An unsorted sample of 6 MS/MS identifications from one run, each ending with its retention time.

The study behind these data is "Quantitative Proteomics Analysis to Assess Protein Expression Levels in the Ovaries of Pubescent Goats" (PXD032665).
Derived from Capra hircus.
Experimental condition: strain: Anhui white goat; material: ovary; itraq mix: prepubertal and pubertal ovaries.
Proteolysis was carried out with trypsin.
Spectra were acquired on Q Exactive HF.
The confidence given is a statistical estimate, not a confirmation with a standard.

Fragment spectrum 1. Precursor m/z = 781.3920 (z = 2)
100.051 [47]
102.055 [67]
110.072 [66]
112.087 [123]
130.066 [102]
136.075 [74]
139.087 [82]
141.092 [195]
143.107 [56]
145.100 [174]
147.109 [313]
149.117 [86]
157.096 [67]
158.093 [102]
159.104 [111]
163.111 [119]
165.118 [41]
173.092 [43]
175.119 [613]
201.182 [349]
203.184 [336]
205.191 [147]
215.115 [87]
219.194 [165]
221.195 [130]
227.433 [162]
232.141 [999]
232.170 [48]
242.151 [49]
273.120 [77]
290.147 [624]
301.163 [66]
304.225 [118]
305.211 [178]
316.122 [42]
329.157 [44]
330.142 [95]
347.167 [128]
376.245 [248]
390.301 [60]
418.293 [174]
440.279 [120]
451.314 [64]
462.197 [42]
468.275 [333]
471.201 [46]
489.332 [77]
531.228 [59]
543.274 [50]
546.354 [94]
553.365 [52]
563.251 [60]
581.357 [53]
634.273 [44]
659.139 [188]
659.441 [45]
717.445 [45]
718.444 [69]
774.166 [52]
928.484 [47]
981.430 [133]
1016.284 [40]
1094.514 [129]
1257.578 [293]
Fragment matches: 102.055 is E immonium, 112.087 is R-NH3 immonium, 136.075 is Y immonium, 158.093 is y1-NH3, 175.119 is y1, 273.120 is y2-NH3, 290.147 is y2, 305.211 is whole tag, 440.279 is a1, 462.197 is y4, 468.275 is b1, 553.365 is a2, 563.251 is y5, 581.357 is b2, 634.273 is y6, 981.430 is y9, 1094.514 is y10
What it could be:
#1 [+304.2054]-YLAEFATGN[+0.9840]DR, 99%
Elution time: 45.5 minutes

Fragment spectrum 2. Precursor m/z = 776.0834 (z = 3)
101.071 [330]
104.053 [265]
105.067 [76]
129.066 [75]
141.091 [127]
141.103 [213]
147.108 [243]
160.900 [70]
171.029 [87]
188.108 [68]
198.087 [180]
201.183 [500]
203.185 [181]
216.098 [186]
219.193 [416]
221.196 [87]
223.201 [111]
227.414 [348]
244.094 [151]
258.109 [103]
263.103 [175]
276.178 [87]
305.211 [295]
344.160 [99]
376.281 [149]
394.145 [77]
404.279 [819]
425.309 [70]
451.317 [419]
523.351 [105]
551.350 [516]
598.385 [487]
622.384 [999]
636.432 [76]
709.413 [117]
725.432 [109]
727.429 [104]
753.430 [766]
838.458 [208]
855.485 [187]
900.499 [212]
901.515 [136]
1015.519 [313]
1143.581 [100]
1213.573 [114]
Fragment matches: 101.071 is Q immonium, 104.053 is M immonium, 198.087 is int(QS-H2O), 216.098 is int(QS), 244.094 is int(DQ), 258.109 is int(QE), 263.103 is int(FD), 305.211 is whole tag, 376.281 is a1, 394.145 is int(MFD), 404.279 is b1, 451.317 is y1, 523.351 is a2, 551.350 is b2, 598.385 is y2, 622.384 is b3, 709.413 is y3-H2O, 725.432 is a4, 727.429 is y3, 753.430 is b4, 838.458 is y4-NH3, 855.485 is y4, 900.499 is b5, 1015.519 is b6, 1143.581 is b7, 1213.573 is b8-NH3
What it could be:
#1 [+304.2054]-VFAMFDQSQIQEFK[+304.2054], 99%
Elution time: 57.5 minutes

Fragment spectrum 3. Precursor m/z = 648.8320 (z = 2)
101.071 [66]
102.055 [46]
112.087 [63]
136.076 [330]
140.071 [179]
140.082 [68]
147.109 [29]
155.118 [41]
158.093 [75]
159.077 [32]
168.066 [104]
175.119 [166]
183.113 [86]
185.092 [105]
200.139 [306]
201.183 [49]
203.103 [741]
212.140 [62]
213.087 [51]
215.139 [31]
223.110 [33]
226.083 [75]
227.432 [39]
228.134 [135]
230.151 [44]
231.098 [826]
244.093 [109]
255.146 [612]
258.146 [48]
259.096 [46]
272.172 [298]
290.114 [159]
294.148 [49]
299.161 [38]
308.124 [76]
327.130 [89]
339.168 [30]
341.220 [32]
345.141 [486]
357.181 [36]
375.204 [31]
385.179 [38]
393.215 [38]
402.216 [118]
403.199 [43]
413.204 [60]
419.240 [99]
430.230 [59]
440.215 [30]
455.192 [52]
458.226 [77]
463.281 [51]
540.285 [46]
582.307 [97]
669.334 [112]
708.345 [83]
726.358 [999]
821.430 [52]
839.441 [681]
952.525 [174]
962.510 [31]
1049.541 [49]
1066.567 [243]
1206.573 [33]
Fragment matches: 102.055 is E immonium, 112.087 is R-NH3 immonium, 136.076 is Y immonium, 158.093 is y1-NH3, 175.119 is y1, 200.139 is int(NL-CO), 203.103 is a2, 213.087 is b2-H2O, 226.083 is int(EN-H2O), 228.134 is int(NL), 231.098 is b2, 244.093 is int(EN), 255.146 is y2-NH3, 258.146 is int(LGS), 272.172 is y2, 290.114 is int(GSY-H2O), 308.124 is int(GSY), 327.130 is b3-H2O, 341.220 is int(NLL), 345.141 is b3, 402.216 is y3-NH3, 419.240 is y3, 430.230 is a4, 440.215 is b4-H2O, 455.192 is int(GSYF), 458.226 is b4, 582.307 is y4, 669.334 is y5, 708.345 is y6-H2O, 726.358 is y6, 821.430 is y7-H2O, 839.441 is y7, 952.525 is y8, 1049.541 is y9-NH3, 1066.567 is y9
What it could be:
#1 TENLLGSYFPR, 99%
Elution time: 47.5 minutes

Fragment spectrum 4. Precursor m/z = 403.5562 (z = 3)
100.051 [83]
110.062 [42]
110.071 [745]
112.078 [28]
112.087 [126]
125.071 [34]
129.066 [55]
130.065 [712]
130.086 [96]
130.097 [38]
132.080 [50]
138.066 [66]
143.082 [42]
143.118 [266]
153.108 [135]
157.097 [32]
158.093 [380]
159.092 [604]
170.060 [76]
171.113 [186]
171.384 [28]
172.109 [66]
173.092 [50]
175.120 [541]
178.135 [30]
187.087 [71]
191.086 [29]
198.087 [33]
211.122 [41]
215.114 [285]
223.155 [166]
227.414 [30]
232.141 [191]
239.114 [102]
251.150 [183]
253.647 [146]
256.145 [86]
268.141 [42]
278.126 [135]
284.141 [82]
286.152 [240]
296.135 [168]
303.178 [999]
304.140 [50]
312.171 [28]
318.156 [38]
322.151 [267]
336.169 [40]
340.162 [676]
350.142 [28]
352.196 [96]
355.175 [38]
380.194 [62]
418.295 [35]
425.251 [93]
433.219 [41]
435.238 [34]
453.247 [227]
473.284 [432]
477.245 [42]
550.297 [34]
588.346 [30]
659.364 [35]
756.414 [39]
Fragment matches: 110.071 is H immonium, 112.087 is R-NH3 immonium, 129.066 is int(AG), 143.118 is int(AV-CO), 158.093 is y1-NH3, 159.092 is W immonium, 171.113 is int(AV), 175.120 is y1, 215.114 is y2-NH3, 223.155 is int(HL-CO), 232.141 is y2, 239.114 is int(TH), 251.150 is int(HL), 256.145 is int(PW-CO), 284.141 is int(PW), 286.152 is y3-NH3, 303.178 is y3, 322.151 is b3-H2O, 340.162 is b3, 352.196 is int(THL), 355.175 is int(PWA), 425.251 is a4, 435.238 is b4-H2O, 453.247 is b4, 473.284 is y5, 550.297 is b5, 659.364 is y6, 756.414 is y7
What it could be:
#1 TTHLPWAVAGR, 99%
Elution time: 35.8 minutes

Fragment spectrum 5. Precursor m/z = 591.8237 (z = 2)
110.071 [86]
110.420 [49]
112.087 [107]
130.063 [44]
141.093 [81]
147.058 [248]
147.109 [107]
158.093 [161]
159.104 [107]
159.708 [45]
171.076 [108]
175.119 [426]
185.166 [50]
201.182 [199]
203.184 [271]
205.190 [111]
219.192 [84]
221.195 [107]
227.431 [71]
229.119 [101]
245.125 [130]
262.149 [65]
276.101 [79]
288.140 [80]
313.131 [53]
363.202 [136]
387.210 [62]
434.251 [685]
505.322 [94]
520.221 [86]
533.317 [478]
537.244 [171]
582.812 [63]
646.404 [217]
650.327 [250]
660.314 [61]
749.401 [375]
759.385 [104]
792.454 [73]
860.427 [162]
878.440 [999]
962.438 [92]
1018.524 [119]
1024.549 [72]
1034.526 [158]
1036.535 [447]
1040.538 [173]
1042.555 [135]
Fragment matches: 112.087 is R-NH3 immonium, 158.093 is y1-NH3, 175.119 is y1, 245.125 is y2-NH3, 262.149 is y2, 276.101 is int(C[+71.0371]T), 363.202 is y3, 434.251 is b1, 505.322 is a2, 520.221 is y4-NH3, 533.317 is b2, 537.244 is y4, 582.812 is precursor-H2O 2+, 646.404 is b3, 650.327 is y5, 749.401 is y6
What it could be:
#1 [+304.2054]-EVIC[+71.0371]TSR, 90%
Elution time: 25.4 minutes

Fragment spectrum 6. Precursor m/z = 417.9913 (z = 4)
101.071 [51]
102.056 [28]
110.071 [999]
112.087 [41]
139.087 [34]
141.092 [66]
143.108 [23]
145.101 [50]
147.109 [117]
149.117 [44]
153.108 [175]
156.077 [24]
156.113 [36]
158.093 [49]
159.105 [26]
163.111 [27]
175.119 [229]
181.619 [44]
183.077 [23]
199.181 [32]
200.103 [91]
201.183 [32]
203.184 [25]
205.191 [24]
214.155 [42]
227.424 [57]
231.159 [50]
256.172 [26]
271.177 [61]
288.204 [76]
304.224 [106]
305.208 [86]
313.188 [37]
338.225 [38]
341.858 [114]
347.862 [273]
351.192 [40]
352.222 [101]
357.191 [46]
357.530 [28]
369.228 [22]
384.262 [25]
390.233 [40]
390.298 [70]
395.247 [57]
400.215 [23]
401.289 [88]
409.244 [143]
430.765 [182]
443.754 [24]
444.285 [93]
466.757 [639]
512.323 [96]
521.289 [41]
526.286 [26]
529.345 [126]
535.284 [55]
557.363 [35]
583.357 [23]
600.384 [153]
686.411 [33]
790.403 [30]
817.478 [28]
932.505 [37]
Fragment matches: 101.071 is Q immonium, 102.056 is E immonium, 110.071 is H immonium, 112.087 is R-NH3 immonium, 158.093 is y1-NH3, 175.119 is y1, 200.103 is int(AQ), 231.159 is b1 2+, 271.177 is y2-NH3, 288.204 is y2, 313.188 is int(AQL), 352.222 is b3 2+, 357.191 is b6 3+, 369.228 is y6 2+, 384.262 is y3-NH3, 401.289 is y3, 409.244 is b4 2+, 466.757 is b5 2+, 512.323 is y4-NH3, 526.286 is b6-H2O 2+, 529.345 is y4, 535.284 is b6 2+, 557.363 is b2-NH3, 583.357 is y5-NH3, 600.384 is y5, 686.411 is b3-NH3, 817.478 is b4, 932.505 is b5
What it could be:
#1 [+304.2054]-RLENN[+0.9840]HAQLLR, 98%
Elution time: 27.4 minutes